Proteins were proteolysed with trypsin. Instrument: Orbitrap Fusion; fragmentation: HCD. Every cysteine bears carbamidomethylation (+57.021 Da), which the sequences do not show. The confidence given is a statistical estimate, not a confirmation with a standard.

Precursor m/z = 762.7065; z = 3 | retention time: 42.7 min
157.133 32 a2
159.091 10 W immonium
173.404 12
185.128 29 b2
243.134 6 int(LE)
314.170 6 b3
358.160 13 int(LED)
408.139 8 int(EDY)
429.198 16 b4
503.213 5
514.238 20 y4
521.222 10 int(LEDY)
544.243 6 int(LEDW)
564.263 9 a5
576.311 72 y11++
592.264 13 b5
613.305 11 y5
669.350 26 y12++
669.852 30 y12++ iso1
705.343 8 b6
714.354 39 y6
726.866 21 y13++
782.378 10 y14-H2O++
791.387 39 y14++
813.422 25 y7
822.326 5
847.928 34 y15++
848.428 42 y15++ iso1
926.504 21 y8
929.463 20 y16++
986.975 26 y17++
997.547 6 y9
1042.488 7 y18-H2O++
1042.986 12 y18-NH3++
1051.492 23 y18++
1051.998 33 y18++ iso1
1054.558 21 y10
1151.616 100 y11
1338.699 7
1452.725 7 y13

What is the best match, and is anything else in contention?
- ALEDYLEDWPGALVTVSHDR (very strong)

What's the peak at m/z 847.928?
The peak at m/z 847.928 comes from y15++, that is, the last 15 residues (LEDWPGALVTVSHDR), charge 2+.

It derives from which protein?
Putative ABC transporter ATP-binding protein YjjK (yjjK, A0A0D8FV61), residues 431 to 450.